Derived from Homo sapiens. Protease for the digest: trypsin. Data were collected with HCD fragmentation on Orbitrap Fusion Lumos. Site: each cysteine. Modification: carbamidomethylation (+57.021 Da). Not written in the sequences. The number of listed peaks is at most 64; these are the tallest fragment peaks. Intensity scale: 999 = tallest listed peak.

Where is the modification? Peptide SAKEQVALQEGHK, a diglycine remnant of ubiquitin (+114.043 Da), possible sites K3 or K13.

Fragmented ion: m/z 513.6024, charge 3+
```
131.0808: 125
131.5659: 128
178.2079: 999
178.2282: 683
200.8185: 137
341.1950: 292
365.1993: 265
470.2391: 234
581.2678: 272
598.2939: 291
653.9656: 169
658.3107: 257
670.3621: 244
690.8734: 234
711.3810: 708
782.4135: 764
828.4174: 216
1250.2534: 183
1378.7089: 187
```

Assigned site K3: SAK[+114.0429]EQVALQEGHK. There is a fit between y3 at 341.1950, y6 at 711.3810 and y7 at 782.4135 and K3, and none between y3 at 341.1950, y6 at 711.3810 and y7 at 782.4135 and K13.

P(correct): 0.99
Fragment ions: [(131.0808, "a2"), (341.1950, "y3"), (470.2391, "y4"), (581.2678, "y5-NH3"), (598.2939, "y5"), (658.3107, "b5"), (690.8734, "y11++"), (711.3810, "y6"), (782.4135, "y7"), (828.4174, "b7")]